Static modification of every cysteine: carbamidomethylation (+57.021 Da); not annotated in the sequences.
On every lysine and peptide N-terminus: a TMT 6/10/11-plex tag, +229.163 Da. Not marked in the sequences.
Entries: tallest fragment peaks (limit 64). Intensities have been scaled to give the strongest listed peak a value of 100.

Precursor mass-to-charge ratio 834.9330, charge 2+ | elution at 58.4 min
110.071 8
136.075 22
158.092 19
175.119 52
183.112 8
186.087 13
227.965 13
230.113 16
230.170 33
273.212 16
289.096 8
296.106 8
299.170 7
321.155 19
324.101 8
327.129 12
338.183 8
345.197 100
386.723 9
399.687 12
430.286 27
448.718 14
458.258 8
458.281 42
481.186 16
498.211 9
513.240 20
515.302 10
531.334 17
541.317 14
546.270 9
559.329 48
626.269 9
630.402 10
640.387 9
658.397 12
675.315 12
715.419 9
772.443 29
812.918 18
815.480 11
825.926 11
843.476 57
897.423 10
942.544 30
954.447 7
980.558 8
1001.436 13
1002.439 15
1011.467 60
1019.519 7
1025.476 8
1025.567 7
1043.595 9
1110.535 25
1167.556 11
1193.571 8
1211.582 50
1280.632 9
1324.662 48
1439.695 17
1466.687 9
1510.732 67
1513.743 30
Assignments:
y1 +R	175.119
y2 +Y	338.183
y3 +C	498.211
y4 +Q	626.269
y7 +AVT	897.423
y8 +G	954.447
y9 +G	1011.467
y10 +V	1110.535
y11 +T	1211.582
y12 +L	1324.662
b1 +D	345.197
b2 +L	458.281
b3 +T	559.329
b4 +V	658.397
b5 +G	715.419
b6 +G	772.443
b7 +A	843.476
b8 +V	942.544
b9 +T	1043.595
y1-NH3	158.092
y2-NH3	321.155
y3-NH3	481.186
y11-H2O	1193.571
b3-H2O	541.317
b4-H2O	640.387
a2	430.286
a3	531.334
a4	630.402
a7	815.480
precursor-H2O^2+	825.926
internal GGA	186.087
internal TQ	230.113
internal QC	289.096
internal CY-CO	296.106
internal CY	324.101
imm Y	136.075
tag ion	230.170
Top hit: DLTVGGAVTQCYR (99%)
Mods: only the fixed ones | Formula: C68[13C]4H118N19[15N]O23S | Calculated mass: 1667.8504 Da | Intensity explained: 70% | Backbone bonds with an ion: 12 of 12 | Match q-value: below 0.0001 | Species: Drosophila melanogaster | Precursor neutral mass: 1667.851 Da | Stretches of unproven order: none

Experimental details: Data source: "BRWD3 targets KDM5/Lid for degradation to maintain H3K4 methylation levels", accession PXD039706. The material is from Drosophila melanogaster. Protease used: trypsin. Fragmentation was carried out by HCD, with Orbitrap Fusion as the instrument.